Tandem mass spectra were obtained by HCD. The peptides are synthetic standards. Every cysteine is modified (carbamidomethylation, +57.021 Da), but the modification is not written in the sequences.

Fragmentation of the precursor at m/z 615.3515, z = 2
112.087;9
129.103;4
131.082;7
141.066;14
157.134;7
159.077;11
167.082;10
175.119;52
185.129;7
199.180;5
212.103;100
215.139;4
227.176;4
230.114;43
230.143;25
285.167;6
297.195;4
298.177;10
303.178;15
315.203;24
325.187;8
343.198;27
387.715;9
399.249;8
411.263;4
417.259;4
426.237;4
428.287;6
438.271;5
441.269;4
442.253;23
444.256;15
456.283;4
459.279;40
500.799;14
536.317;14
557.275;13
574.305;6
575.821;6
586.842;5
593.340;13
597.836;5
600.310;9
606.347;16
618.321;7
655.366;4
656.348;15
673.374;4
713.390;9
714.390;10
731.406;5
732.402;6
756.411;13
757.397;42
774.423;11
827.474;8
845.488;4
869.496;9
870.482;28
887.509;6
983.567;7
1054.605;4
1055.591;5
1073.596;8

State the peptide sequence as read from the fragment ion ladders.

Precursor neutral mass is 1228.688 Da (m/z 615.3515, charge state 2+).

Beginning at water plus a proton (19.018), read the y ions from the C-terminus:
y1 175.119: +156.101 = R
y3 459.279: +284.160 = a gap consistent with Q + R
y4 574.305: +115.026 = D
y5 673.374: +99.069 = V
y6 774.423: +101.049 = T
y7 887.509: +113.086 = L/I
Last y ion to whole peptide (MH+): 342.19 = a gap consistent with R + W

b ladder from the N-terminus, baseline proton = 1.007:
b2 159.077: +158.070 = a gap consistent with A + S, or G + T
b3 230.114: +71.037 = A
b4 343.198: +113.084 = L/I
b5 456.283: +113.085 = L/I
b? 1055.591: +599.308 = a stretch that the mass alone does not identify
Taking water and the last b ion from MH+ leaves 156.09 = R

Result: [158.070 Da]ALLTVD[284.160 Da]R, incomplete where a mass is shown. I and L are not distinguished.

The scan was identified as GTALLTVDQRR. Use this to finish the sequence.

158.070 Da is GT, whose residues add up to 158.069.
284.160 Da is QR, whose residues add up to 284.160.
Calculated mass 1228.689 Da; observed 1228.688 Da.

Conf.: 0.99
Fragment assignments: 112.09 R-NH3 immonium; 131.08 a(2); 141.07 b(2)-H2O; 157.13 internal-AL-CO; 159.08 b(2); 175.12 y(1); 185.13 internal-AL; 199.18 internal-LL-CO; 212.10 b(3)-H2O; 215.14 internal-LT; 227.18 internal-LL; 230.11 b(3); 285.17 internal-QR; 315.20 a(4); 325.19 b(4)-H2O; 343.20 b(4); 387.72 y(6)^2+; 428.29 a(5); 438.27 b(5)-H2O; 441.27 y(3)-H2O; 442.25 y(3)-NH3; 444.26 y(7)^2+; 456.28 b(5); 459.28 y(3); 500.80 y(8)^2+; 536.32 y(9)^2+; 557.28 y(4)-NH3; 574.31 y(4); 586.84 y(10)^2+; 606.35 prec-H2O^2+; 655.37 y(5)-H2O; 656.35 y(5)-NH3; 673.37 y(5); 756.41 y(6)-H2O; 757.40 y(6)-NH3; 774.42 y(6); 869.50 y(7)-H2O; 870.48 y(7)-NH3; 887.51 y(7); 983.57 y(8)-NH3; 1054.61 y(9)-NH3; 1055.59 b(10)